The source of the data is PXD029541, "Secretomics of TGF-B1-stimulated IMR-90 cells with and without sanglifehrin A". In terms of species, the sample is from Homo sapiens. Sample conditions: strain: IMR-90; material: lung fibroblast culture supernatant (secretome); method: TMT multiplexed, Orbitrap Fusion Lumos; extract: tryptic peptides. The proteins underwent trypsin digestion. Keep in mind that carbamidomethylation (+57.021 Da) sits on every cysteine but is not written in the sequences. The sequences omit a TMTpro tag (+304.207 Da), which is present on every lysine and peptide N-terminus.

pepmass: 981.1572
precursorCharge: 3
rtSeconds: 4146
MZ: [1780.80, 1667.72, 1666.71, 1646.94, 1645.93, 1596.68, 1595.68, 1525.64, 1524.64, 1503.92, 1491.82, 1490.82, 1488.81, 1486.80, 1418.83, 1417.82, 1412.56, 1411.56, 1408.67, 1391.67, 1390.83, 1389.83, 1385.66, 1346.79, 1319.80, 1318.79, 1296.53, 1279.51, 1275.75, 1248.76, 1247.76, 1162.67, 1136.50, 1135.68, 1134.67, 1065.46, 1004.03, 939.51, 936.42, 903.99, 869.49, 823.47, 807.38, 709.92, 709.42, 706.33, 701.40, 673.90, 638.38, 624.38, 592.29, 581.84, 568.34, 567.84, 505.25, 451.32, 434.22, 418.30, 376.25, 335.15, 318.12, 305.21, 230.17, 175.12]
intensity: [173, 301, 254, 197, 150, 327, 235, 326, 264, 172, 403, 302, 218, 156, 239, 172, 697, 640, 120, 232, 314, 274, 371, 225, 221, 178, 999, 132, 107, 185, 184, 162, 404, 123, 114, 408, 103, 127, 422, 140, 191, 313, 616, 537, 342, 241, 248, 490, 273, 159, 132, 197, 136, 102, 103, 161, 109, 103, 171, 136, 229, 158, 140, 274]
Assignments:
175.12	y1
335.15	y2
434.22	y3
505.25	y4
592.29	y5
706.33	y6
807.38	y7
936.42	y8
1065.46	y9
1136.50	y10
1296.53	y11
1411.56	y12
1524.64	y13
1595.68	y14
1666.71	y15
376.25	b1
1162.67	b7
581.84	b7(2+)
1275.75	b8
638.38	b8(2+)
1346.79	b9
673.90	b9(2+)
1417.82	b10
709.42	b10(2+)
1645.93	b12
823.47	b12(2+)
318.12	y2-NH3
1279.51	y11-NH3
701.40	b3-NH3
869.49	b5-NH3
1134.67	a7
1247.76	a8
1318.79	a9
1389.83	a10
305.21	tag ion
709.92	b10(2+) M+1
1135.68	a7 M+1
1248.76	a8 M+1
1319.80	a9 M+1
1390.83	a10 M+1
1412.56	y12 M+1
1418.83	b10 M+1
1525.64	y13 M+1
1596.68	y14 M+1
1646.94	b12 M+1
1667.72	y15 M+1
Matches:
1) AWRPALYLAALDCAEETNSAVCR 99%
Theoretical neutral mass: 2940.4547 Da
Matched intensity: 80%
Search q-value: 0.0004
Organism: Homo sapiens
Observed mass: 2940.450 Da
Order not fixed by the main ion series: W2-Y7